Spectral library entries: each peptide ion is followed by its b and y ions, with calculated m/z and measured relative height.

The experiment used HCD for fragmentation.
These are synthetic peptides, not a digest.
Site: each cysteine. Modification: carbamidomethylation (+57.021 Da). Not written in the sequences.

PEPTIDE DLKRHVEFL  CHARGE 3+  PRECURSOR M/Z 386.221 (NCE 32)
132.102 : 100 [y1]; 439.746 : 74 [b7^2]; 650.373 : 58 [b5]; 325.690 : 46 [b5^2]; 375.224 : 36 [b6^2];
229.118 : 23 [b2]; 513.280 : 19 [b8^2]; 878.484 : 19 [b7]; 279.170 : 15 [y2]; 749.442 : 6 [b6];
464.772 : 2 [y7^2]

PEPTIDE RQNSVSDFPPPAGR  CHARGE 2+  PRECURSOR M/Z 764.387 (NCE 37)
787.369 : 100 [b7]; 741.404 : 66 [y7]; 934.438 : 34 [b8]; 594.336 : 23 [y6]; 175.119 : 19 [y1];
497.283 : 9 [y5]; 943.463 : 8 [y9]; 1243.607 : 7 [y12]; 1371.665 : 5 [y13]; 672.342 : 5 [b6];
486.242 : 5 [b4]; 400.230 : 4 [y4]; 394.188 : 4 [b7^2]; 285.167 : 4 [b2]

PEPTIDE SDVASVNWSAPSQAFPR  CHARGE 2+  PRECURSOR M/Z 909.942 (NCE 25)
802.421 : 100 [y7]; 960.490 : 85 [y9]; 1260.612 : 76 [y11]; 873.458 : 48 [y8]; 272.172 : 46 [y2];
1146.569 : 36 [y10]; 302.135 : 21 [b3]; 1446.712 : 18 [y13]; 419.240 : 17 [y3]; 859.394 : 16 [b8];
1359.680 : 15 [y12]; 460.204 : 13 [b5]; 373.172 : 13 [b4]; 559.272 : 10 [b6]; 175.119 : 9 [y1];
673.315 : 7 [b7]; 490.277 : 6 [y4]; 1017.464 : 5 [b10]; 1400.644 : 5 [b14]; 618.336 : 4 [y5];
1547.713 : 3 [b15]; 946.427 : 3 [b9]; 723.860 : 3 [y13^2]; 203.066 : 3 [b2]; 1517.750 : 3 [y14]

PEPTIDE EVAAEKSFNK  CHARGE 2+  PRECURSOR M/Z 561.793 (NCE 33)
894.468 : 100 [y8]; 823.431 : 53 [y7]; 147.113 : 49 [y1]; 447.738 : 42 [y8^2]; 752.394 : 33 [y6];
495.256 : 29 [y4]; 623.351 : 27 [y5]; 229.118 : 27 [b2]; 976.473 : 17 [b9]; 497.272 : 12 [y9^2];
261.156 : 12 [y2]; 412.219 : 11 [y7^2]; 300.155 : 10 [b3]; 408.224 : 8 [y3]; 376.701 : 3 [y6^2]

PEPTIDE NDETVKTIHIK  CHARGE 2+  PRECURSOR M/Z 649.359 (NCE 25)
519.764 : 100 [b9^2]; 534.824 : 91 [y9^2]; 576.306 : 71 [b10^2]; 739.482 : 60 [y6]; 260.197 : 48 [y2];
939.599 : 42 [y8]; 1038.521 : 41 [b9]; 611.388 : 40 [y5]; 230.077 : 34 [b2]; 838.551 : 33 [y7];
592.338 : 31 [y10^2]; 359.120 : 28 [b3]; 147.113 : 27 [y1]; 397.256 : 26 [y3]; 460.167 : 26 [b4];
1151.605 : 21 [b10]; 1068.641 : 12 [y9]; 901.463 : 12 [b8]; 470.303 : 12 [y8^2]; 788.378 : 9 [b7];
510.340 : 8 [y4]; 559.236 : 7 [b5]; 687.331 : 2 [b6]

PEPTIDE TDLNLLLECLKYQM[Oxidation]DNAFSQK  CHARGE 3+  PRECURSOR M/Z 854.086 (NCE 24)
945.940 : 100 [y15^2]; 1002.482 : 99 [y16^2]; 889.398 : 58 [y14^2]; 557.293 : 31 [b5]; 1116.045 : 30 [y18^2];
1059.024 : 28 [y17^2]; 824.877 : 25 [y13^2]; 444.209 : 23 [b4]; 217.082 : 18 [b2]; 670.377 : 18 [b6];
688.319 : 12 [y11^2]; 1172.587 : 12 [y19^2]; 330.166 : 11 [b3]; 362.203 : 7 [y3]; 956.414 : 7 [y8];
744.861 : 7 [y12^2]; 783.461 : 7 [b7]; 1247.536 : 6 [y10]; 809.379 : 5 [y7]; 694.352 : 4 [y6];
509.272 : 3 [y4]; 624.272 : 3 [y10^2]; 1084.473 : 3 [y9]; 542.740 : 3 [y9^2]; 912.504 : 2 [b8];
580.309 : 2 [y5]; 147.113 : 2 [y1]; 275.171 : 2 [y2]; 1230.101 : 2 [y20^2]; 802.921 : 1 [b13^2];
1026.492 : 1 [b17^2]; 1072.534 : 1 [b9]; 1185.618 : 1 [b10]; 478.711 : 1 [y8^2]; 1375.631 : 1 [y11];
1476.777 : 1 [b12]; 1100.027 : 1 [b18^2]; 738.892 : 1 [b12^2]; 1313.713 : 1 [b11]; 933.952 : 1 [b15^2];
876.439 : 1 [b14^2]